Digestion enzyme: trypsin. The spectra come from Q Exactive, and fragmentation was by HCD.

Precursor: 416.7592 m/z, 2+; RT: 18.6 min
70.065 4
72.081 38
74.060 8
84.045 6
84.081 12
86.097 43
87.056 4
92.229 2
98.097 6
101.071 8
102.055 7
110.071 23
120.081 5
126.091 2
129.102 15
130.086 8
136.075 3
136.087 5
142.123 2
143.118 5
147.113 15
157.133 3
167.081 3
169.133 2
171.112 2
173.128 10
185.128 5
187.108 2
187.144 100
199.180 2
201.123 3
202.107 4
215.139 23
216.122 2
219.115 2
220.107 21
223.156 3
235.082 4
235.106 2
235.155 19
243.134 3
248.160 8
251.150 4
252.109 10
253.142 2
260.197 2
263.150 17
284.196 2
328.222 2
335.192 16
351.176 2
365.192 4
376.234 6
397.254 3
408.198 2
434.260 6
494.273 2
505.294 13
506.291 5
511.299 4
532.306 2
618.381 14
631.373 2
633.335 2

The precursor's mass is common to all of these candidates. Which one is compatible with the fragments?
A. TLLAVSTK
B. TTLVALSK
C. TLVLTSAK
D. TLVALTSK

A fits best. The number of matched b and y ions is 8 for A, 1 for B, 3 for C and 4 for D.

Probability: 99%
Peaks accounted for: 147.11: y1+, 248.16: y2+, 335.19: y3+, 434.26: y4+, 505.29: y5+, 618.38: y6+, 215.14: b2+, 328.22: b3+, 129.10: y1-H2O+, 130.09: y1-NH3+, 74.06: a1+, 187.14: a2+, 143.12: int AV-CO, 157.13: int LA-CO, 171.11: int AV, 185.13: int LA, 187.11: int VS, 284.20: int LAV, 72.08: immonium V, 84.08: immonium K-NH3, 86.10: immonium L/I